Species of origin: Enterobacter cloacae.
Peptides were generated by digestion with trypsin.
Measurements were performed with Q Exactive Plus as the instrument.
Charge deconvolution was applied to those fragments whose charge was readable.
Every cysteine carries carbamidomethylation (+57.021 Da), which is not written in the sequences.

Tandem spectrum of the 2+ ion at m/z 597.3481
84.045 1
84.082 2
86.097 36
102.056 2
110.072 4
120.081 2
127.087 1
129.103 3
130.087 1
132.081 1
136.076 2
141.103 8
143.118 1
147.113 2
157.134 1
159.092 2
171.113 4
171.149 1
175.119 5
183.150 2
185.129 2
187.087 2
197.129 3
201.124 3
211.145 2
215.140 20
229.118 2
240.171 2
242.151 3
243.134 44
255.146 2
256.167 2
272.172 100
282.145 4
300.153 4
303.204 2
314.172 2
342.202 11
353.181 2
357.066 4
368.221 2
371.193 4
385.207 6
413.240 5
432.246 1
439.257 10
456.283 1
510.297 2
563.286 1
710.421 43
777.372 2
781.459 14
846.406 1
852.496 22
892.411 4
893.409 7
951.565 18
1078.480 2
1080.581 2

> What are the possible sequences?
IEVAAPLLDPR (0.99)

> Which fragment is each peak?
y2	272.172
b2	243.134
y6	710.421
imm. L/I	86.097
y8	852.496
a2	215.140
y9	951.565
y7	781.459
b3	342.202
internal PLLD	439.257
y1	175.119
b4	413.240
internal VA	171.113
internal EVAA	371.193
internal EVA-18	282.145
internal EVA	300.153
internal VAA	242.151
internal EV-28	201.124
y2-17	255.146
internal PL	211.145
imm. E	102.056
internal EV	229.118
internal PL-28	183.150
imm. E-18	84.045
internal VA-28	143.118

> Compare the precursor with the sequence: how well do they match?
The theoretical m/z is 597.3481, which gives an error of +0.1 ppm.